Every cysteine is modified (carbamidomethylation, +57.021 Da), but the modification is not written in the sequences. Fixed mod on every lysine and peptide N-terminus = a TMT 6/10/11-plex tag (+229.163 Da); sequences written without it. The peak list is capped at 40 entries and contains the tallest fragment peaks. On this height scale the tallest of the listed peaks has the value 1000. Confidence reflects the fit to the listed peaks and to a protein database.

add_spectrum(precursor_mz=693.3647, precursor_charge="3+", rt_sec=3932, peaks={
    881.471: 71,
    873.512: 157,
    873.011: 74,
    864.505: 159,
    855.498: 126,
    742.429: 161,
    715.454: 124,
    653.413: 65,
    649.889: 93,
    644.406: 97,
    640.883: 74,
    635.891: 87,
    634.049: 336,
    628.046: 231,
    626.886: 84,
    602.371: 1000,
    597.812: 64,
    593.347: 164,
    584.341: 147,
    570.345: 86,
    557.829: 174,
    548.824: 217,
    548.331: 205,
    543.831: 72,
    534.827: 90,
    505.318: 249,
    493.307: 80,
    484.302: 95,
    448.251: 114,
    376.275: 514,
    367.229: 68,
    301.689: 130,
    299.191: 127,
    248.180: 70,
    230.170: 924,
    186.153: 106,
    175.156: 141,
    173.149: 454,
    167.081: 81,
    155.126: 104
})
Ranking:
#1 S(ph)LKES(ph)EALPEK (firm)
Mods: phosphorylation on S1 and phosphorylation on S5
Monoisotopic mass: 2077.0718 Da
Precursor error: +0.2 ppm
Protein match: Caveolae-associated protein 1 (CAVIN1, Q6NZI2)
Position in protein: 171-181
Protein's organism: Homo sapiens
Precursor neutral mass: 2077.072 Da
Order taken from the database: S1-A7
Interpreted peaks:
y1+ 376.275
y2+ 505.318
y3+ 602.371
y3++ 301.689
y4+ 715.454
b6-H3PO4++ 597.812
intact tag 230.170

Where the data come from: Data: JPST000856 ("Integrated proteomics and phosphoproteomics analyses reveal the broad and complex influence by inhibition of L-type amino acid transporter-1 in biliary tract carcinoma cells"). Species of origin: Homo sapiens. The sample: strain: HuCCT1; material: biliary tract cancer cells; extract: IMAC phosphopeptide enrichment. The digestion used trypsin. The instrument was Q Exactive.